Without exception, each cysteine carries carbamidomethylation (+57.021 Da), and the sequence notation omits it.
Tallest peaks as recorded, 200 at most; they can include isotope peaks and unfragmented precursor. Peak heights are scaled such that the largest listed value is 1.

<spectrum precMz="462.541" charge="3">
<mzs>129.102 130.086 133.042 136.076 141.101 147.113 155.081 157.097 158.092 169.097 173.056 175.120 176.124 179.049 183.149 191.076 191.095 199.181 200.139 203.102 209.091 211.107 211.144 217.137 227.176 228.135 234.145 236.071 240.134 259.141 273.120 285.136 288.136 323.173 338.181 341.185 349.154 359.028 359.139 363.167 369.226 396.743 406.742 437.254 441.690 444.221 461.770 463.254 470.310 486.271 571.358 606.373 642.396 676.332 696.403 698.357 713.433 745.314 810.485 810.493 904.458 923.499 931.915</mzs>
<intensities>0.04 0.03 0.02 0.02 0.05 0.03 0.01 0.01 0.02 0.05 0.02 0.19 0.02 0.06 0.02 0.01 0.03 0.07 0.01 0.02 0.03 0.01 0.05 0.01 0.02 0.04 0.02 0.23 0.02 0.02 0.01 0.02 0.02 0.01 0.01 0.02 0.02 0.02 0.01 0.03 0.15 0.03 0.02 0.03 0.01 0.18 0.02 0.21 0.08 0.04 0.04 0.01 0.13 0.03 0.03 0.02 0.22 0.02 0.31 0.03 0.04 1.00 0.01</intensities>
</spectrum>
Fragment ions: 175.120: y1 | 444.221: y4 | 158.092: y1-NH3 | 745.314: y7 | 173.056: b2 | 176.124: y1 isotope | 441.690: y8 2+ | 273.120: y2-NH3
Proposed peptide: GDALFHEGDPGDR (very likely, 90%)
Formula: C58H84N18O22
Explained intensity: 12%
Bonds covered: 5 of 12
Measured neutral mass: 1384.601 Da
Residues the ladder does not order: G1-D2, A3-F5, E7-D9, P10-D12

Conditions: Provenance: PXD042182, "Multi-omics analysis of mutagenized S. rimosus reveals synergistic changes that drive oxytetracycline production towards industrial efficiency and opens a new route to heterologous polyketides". Sample from Streptomyces rimosus subsp. rimosus. Recorded for this sample: material: cells. Protease: trypsin. Recorded on Q Exactive HF. Where isotope peaks gave a fragment's charge, it was converted to its singly charged m/z.